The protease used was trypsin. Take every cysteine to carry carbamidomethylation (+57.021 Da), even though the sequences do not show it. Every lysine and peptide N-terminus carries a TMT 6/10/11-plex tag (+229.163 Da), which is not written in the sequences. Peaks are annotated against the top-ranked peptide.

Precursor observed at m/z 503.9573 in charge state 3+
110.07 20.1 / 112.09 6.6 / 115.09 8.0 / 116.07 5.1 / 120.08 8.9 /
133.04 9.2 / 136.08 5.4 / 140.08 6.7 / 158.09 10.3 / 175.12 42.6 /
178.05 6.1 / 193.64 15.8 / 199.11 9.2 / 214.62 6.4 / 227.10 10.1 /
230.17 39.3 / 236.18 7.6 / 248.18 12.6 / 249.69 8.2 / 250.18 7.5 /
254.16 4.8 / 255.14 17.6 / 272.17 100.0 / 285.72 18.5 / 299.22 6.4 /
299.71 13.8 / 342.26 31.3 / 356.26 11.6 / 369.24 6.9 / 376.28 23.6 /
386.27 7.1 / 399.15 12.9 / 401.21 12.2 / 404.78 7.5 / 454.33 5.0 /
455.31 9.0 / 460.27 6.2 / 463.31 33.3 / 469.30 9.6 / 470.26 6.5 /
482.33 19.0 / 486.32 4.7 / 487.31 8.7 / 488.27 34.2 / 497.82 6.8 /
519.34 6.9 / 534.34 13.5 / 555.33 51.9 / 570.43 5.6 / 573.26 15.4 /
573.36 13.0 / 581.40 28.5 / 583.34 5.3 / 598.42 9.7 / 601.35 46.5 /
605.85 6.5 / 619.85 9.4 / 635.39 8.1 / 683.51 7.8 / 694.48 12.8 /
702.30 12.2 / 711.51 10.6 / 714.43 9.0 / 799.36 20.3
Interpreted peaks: 175.12 -> y1, 272.17 -> y2, 401.21 -> y3, 573.26 -> y5, 702.30 -> y6, 799.36 -> y7, 386.27 -> b1, 193.64 -> b1(2+), 250.18 -> b2(2+), 598.42 -> b3, 299.71 -> b3(2+), 711.51 -> b4, 356.26 -> b4(2+), 404.78 -> b5(2+), 469.30 -> b6(2+), 497.82 -> b7(2+), 555.33 -> b8(2+), 619.85 -> b9(2+), 158.09 -> y1-NH3, 254.16 -> y2-H2O, 255.14 -> y2-NH3, 482.33 -> b2-NH3, 581.40 -> b3-NH3, 694.48 -> b4-NH3, 570.43 -> a3, 683.51 -> a4, 199.11 -> internal PE-CO, 227.10 -> internal PE, 399.15 -> internal PEGD, 112.09 -> immonium R-NH3, 230.17 -> whole tag
Best candidate: RIVLPEGDEPR - 99%
Elemental formula: C63[13C]4H113N18[15N]O20
Matched intensity: 57%
Bond coverage: 10 of 10
Measured neutral mass: 1508.850 Da
Residues whose order the peaks leave open: none